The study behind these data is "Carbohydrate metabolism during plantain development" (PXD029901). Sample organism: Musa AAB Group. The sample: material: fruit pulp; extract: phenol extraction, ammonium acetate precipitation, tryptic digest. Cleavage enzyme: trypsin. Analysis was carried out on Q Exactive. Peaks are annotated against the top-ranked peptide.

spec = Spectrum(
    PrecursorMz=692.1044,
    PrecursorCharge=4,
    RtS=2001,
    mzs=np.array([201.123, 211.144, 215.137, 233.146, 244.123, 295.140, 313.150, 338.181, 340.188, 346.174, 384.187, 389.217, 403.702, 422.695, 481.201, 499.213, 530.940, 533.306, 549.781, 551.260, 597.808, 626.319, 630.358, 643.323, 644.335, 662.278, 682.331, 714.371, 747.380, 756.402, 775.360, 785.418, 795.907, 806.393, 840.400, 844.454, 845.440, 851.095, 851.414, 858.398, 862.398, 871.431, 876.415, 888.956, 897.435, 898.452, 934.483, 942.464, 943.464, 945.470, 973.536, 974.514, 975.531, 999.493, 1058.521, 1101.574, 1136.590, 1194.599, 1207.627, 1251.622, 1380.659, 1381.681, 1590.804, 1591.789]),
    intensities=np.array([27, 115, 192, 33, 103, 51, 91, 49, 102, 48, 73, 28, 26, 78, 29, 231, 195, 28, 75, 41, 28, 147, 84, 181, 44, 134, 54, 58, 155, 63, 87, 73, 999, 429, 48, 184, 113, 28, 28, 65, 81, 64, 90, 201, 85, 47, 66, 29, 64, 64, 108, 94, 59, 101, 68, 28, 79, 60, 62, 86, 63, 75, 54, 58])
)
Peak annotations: y2+ (338.18); y6+ (806.39); y6++ (403.70); y7+ (934.48); y9+ (1194.60); y9++ (597.81); y10+ (1251.62); y10++ (626.32); y11+ (1380.66); y12++ (747.38); y13+ (1590.80); y13++ (795.91); y13+++ (530.94); y14++ (845.44); y15++ (888.96); y22+++ (851.10); b2+ (215.14); b8+ (876.42); y11-NH3++ (682.33); b8-H2O+ (858.40); b10-H2O+ (1058.52); internal-IS (201.12); internal-PI (211.14); internal-PSQ-H2O (295.14); internal-PSQ (313.15); internal-PIE (340.19); internal-PSQA (384.19); internal-PYK (389.22); internal-PSQAD (499.21); internal-PSQADY (662.28)
Putative IDs:
1) LTPSQADYISVPIEGPYKPAHYRY | firm, 99%
Mods: none; Formula: C129H189N31O37; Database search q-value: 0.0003; Protein match: Adenosylhomocysteinase (GSMUA_220120.1, A0A804KET5); Measured neutral mass: 2764.388 Da; Stretches of unproven order: L1-T2, P3-Y8, P16-Y17, P19-Y22, R23-Y24